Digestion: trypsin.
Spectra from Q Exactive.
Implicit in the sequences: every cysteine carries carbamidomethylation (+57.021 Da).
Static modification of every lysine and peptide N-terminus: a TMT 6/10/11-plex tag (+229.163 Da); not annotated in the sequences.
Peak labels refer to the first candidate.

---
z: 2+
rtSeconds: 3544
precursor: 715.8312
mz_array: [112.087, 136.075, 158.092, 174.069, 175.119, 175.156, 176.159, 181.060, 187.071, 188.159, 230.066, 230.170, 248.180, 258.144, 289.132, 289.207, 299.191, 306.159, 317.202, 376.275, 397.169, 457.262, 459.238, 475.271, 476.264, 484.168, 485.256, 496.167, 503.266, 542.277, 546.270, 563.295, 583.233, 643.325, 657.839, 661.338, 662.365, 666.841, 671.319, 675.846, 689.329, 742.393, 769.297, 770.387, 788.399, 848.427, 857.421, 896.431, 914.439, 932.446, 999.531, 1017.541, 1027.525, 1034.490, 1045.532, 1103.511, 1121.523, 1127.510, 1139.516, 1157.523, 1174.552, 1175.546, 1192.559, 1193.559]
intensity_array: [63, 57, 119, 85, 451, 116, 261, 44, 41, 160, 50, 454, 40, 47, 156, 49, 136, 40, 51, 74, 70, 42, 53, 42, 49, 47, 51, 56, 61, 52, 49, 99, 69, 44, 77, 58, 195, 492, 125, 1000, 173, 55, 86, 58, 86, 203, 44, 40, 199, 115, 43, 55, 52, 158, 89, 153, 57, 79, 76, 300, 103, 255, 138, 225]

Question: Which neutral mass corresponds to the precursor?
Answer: By the relation M = (m/z − 1.00728) × 2, M is 1429.648 Da.

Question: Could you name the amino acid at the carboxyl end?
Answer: That is arginine (R).

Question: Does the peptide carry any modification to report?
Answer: Yes. To be listed: phosphorylation on S1.

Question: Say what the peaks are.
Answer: Imm-R-NH3 = 112.09; y1-NH3 = 158.09; y1 = 175.12; cleaved tag = 230.17; internal SGL = 258.14; y2-NH3 = 289.13; y2 = 306.16; b1 = 397.17; y4-NH3 = 459.24; y4 = 476.26; b3-H3PO4 = 485.26; b4-H3PO4 = 542.28; y5-NH3 = 546.27; y5 = 563.30; b3 = 583.23; y6 = 662.37; prec-H3PO4(2+) = 666.84; b5-H3PO4 = 671.32; b5 = 769.30; b6-H3PO4 = 770.39; y8 = 848.43; b7-H3PO4 = 857.42; b8-H3PO4 = 914.44; b9-H3PO4 = 1027.53; y10 = 1034.49

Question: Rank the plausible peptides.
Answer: S[Phospho]GEGEVSGLMR [99%]

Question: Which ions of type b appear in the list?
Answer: b1, b3 and b5.

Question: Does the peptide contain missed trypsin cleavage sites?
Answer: No missed sites.

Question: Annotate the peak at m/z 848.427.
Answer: The ion at m/z 848.427 is y8, corresponding to the last 8 residues (GEVSGLMR), charge 1+.

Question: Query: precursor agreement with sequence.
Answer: +0.2 ppm, based on a calculated m/z of 715.8310.